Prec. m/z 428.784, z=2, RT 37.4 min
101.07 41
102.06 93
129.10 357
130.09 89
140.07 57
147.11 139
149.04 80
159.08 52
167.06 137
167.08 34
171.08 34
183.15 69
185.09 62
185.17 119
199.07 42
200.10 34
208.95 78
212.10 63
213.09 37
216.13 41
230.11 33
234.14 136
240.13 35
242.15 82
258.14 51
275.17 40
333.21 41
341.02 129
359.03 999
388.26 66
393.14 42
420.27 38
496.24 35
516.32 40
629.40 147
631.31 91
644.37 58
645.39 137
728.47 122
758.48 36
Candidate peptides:
  KVIQLQK: confident, 99%
Modified residues: none
Chemical formula: C39H73N11O10
Monoisotopic mass: 855.5542 Da
Matched intensity: 28%
Cleavages seen: 6 of 6
From protein: Cytochrome c oxidase subunit 7, mitochondrial (COX7, P10174)
Residues: 4-10
Precursor neutral mass: 855.553 Da
Termini: one end was not made by the enzyme
Stretches of unproven order: none
Peak identities:
ion	m/z
y1	147.11
y2	275.17
y3	388.26
y4	516.32
y5	629.40
y6	728.47
y1-H2O	129.10
y1-NH3	130.09
y2-NH3	258.14
p-NH3 2+	420.27
imm. Q	101.07

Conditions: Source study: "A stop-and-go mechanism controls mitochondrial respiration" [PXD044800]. This sample is of Saccharomyces cerevisiae origin. Experimental condition: material: mitochondria. The enzyme used for digestion was trypsin. Analysis was carried out on Orbitrap Exploris 480.